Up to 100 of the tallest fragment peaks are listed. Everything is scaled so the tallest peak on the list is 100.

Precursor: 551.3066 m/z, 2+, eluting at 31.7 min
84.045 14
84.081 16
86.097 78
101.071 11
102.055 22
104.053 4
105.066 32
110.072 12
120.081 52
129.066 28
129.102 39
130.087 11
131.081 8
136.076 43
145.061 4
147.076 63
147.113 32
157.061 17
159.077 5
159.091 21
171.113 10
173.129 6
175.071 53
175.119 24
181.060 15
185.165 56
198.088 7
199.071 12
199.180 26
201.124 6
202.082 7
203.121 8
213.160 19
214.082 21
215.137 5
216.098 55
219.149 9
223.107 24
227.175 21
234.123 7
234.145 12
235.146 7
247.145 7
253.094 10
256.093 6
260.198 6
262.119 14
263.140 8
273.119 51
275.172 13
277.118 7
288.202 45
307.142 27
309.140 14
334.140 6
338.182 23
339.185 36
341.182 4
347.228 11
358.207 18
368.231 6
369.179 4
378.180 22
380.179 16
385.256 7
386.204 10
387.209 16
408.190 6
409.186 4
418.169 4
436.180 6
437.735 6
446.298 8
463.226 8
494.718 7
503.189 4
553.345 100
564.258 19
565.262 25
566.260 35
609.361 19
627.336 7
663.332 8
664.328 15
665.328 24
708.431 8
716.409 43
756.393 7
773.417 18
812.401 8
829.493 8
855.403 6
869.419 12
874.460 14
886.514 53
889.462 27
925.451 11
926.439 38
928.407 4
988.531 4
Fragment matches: 84.045 (Imm-Q-17) | 86.097 (Imm-L/I) | 101.071 (Imm-Q) | 136.076 (Imm-Y) | 175.119 (y(1)) | 198.088 (b(2)-18) | 199.071 (b(2)-17) | 216.098 (b(2)) | 256.093 (b(3)-17) | 273.119 (b(3)) | 288.202 (y(2)) | 358.207 (a(4)) | 368.231 (y(3)-17) | 369.179 (b(4)-17) | 385.256 (y(3)) | 386.204 (b(4)) | 553.345 (y(5)) | 716.409 (y(6)) | 829.493 (y(7)) | 886.514 (y(8))
Possible peptides:
- SQGLYPAPLR - confident
Modifications: none
Elemental formula: C50H80N14O14
Error: +0.7 ppm
Share of listed intensity explained: 32%
Source protein: Trifunctional enzyme subunit alpha, mitochondrial (PSYICH_LOCUS4018, A0A9P0CMP8)
Location: 289-298
Organism: Psylliodes chrysocephalus

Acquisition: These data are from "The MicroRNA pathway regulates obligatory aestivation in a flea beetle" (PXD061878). organism=Psylliodes chrysocephalus. Digest: trypsin. Recorded with HCD fragmentation (instrument: Q Exactive).